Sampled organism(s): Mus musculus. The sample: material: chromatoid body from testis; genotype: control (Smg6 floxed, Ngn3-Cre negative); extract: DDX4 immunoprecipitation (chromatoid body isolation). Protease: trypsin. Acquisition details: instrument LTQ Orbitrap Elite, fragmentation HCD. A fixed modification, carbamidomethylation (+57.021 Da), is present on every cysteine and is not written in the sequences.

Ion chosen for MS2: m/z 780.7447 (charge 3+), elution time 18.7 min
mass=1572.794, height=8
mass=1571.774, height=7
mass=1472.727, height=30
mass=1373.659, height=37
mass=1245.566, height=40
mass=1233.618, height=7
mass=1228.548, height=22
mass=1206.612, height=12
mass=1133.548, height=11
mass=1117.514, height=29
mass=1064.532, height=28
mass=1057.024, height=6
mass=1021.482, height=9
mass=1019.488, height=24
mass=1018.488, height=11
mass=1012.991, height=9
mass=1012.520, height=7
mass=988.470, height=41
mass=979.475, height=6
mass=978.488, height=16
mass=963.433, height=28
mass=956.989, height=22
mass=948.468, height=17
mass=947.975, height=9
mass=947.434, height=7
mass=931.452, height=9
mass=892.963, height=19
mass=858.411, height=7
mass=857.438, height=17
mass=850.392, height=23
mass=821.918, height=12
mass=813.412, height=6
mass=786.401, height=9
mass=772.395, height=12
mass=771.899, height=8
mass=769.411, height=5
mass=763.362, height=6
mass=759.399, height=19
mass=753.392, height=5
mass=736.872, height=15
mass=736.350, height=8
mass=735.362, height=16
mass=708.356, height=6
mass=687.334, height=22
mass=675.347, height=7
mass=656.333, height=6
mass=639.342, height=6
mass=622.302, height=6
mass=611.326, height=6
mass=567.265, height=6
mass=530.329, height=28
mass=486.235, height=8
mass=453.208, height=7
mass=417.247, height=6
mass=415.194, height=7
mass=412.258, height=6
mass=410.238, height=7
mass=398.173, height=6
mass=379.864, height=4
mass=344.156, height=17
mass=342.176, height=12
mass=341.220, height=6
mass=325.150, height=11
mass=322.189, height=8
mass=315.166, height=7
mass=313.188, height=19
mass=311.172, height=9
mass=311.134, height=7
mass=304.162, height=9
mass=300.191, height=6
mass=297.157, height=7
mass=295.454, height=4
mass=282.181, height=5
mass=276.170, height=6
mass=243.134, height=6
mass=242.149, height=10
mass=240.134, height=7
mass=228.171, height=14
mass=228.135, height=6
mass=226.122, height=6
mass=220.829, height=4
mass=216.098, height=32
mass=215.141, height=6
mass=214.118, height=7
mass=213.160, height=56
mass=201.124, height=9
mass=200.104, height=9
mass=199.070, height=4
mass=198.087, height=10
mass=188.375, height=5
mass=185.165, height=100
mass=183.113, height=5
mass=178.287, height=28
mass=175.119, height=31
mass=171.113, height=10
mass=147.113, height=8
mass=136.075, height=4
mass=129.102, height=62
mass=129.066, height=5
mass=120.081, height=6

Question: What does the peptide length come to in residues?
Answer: Its length is 22 residues.

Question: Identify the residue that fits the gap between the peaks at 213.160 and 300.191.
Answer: Taking the difference yields 87.031, in agreement with serine (S), residue mass 87.032.

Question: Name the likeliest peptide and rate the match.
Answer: VLSQQAAAVVKQEGGDNDLIER (0.99)

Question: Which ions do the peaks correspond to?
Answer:
171.11 → internal AV
175.12 → y1
183.11 → internal LS-H2O
185.17 → a2
198.09 → internal SQ-H2O
200.10 → internal QA
201.12 → internal LS
213.16 → b2
214.12 → internal AAA
215.14 → internal IE-CO
216.10 → internal SQ
228.17 → internal VK
242.15 → internal AAV
243.13 → internal IE
282.18 → b3-H2O
300.19 → b3
304.16 → y2
313.19 → internal AAAV
341.22 → internal AAVV
342.18 → internal QAAA
344.16 → internal SQQ
410.24 → b4-H2O
415.19 → internal SQQA
417.25 → y3
530.33 → y4
687.33 → y12++
736.87 → y13++
759.40 → y6
769.41 → b8
786.40 → y14++
813.41 → y15-NH3++
821.92 → y15++
857.44 → y16++
892.96 → y17++
931.45 → y8
947.98 → y18-H2O++
948.47 → y18-NH3++
956.99 → y18++
988.47 → y9
1012.52 → y19-NH3++
1064.53 → y20++
1117.51 → y10
1228.55 → y11-NH3
1245.57 → y11
1373.66 → y12
1472.73 → y13
1571.77 → y14

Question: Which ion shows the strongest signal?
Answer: m/z: 185.165 | Ion: a2 | Description: the first 2 residues (VL), charge 1+, minus CO

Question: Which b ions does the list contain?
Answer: b2, b3 and b8.